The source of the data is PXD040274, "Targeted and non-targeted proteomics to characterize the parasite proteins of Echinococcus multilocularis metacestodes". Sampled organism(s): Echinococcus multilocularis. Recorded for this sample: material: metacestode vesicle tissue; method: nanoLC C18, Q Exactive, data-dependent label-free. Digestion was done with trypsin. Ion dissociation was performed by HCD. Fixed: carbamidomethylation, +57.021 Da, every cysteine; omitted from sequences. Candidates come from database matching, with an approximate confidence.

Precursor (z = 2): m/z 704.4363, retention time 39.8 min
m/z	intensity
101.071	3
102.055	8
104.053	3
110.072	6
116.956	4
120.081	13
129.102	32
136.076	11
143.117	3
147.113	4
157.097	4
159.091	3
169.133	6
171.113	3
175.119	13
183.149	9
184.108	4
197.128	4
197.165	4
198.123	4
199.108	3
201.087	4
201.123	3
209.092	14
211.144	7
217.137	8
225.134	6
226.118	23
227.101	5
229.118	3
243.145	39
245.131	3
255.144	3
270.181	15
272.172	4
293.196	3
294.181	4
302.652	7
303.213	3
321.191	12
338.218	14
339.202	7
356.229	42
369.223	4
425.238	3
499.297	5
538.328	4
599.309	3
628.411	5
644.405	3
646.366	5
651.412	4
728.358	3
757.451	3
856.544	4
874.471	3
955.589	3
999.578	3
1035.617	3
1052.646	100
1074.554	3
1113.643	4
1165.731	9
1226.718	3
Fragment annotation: 175.119 -> y1+ +R | 628.411 -> y5+ | 757.451 -> y6+ +E | 955.589 -> y8+ +VV | 1052.646 -> y9+ +P | 1165.731 -> y10+ +I | 243.145 -> b2+ +NK | 356.229 -> b3+ +I | 651.412 -> b6+ +PVV | 1035.617 -> y9-NH3+ | 225.134 -> b2-H2O+ | 226.118 -> b2-NH3+ | 338.218 -> b3-H2O+ | 339.202 -> b3-NH3+ | 169.133 -> int. PV-CO | 183.149 -> int. IP-CO | 197.128 -> int. PV | 201.123 -> int. VE-CO | 211.144 -> int. IP | 229.118 -> int. VE | 425.238 -> int. PVVE | 102.055 -> E immonium
Top hit: NKIPVVELLLNR
Conf.: 0.99
Other candidates: n/a
PTMs: none
Chemical formula: C64H114N18O17
Calculated monoisotopic mass: 1406.8609 Da
Error: -2.0 ppm
Matched intensity: 57%
Backbone bonds with an ion: 6 of 11
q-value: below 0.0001
Protein: Ankyrin (A0A068Y9K1)
Location: 389-400
Organism: Echinococcus multilocularis
Precursor neutral mass: 1406.858 Da